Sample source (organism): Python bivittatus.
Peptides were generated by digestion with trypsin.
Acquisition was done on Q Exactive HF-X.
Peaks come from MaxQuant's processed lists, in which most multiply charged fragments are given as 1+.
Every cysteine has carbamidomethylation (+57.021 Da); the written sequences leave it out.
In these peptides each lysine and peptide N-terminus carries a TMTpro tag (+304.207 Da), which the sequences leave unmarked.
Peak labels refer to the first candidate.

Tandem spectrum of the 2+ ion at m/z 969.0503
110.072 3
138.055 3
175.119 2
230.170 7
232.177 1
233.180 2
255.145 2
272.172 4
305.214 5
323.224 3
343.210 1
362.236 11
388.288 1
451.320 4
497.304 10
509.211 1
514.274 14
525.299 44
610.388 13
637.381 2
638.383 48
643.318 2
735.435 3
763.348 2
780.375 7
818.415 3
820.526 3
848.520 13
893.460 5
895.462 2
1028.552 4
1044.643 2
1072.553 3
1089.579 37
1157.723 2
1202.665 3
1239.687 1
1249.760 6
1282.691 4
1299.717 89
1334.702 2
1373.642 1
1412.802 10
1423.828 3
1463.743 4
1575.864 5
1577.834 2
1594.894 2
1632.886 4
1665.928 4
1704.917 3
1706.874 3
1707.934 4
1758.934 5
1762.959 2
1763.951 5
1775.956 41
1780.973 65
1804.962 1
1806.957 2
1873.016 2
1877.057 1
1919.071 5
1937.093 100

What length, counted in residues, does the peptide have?
It has 15 residues.

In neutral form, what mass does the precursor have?
1936.086 Da, obtained as 2 × (m/z − 1.00728).

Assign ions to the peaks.
110.072 imm H
175.119 y1
255.145 y2-NH3
272.172 y2
305.214 intact tag
343.210 y3
362.236 b1
497.304 a2
514.274 y5
525.299 b2
610.388 a3
638.383 b3
643.318 y6
735.435 b4
763.348 y7-NH3
780.375 y7
820.526 a5
848.520 b5
893.460 y8
1044.643 b7
1072.553 y10-NH3
1089.579 y10
1157.723 b8
1202.665 y11
1282.691 y12-NH3
1299.717 y12
1412.802 y13
1423.828 b10
1575.864 y14
1594.894 b12
1665.928 b13
1937.093 prec

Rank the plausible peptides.
GYIPIPVIHEGNAPR
Confidence: 99%

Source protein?
BAG family molecular chaperone regulator 3 isoform X1 (BAG3, A0A9F2R0U2), residues 206 to 220.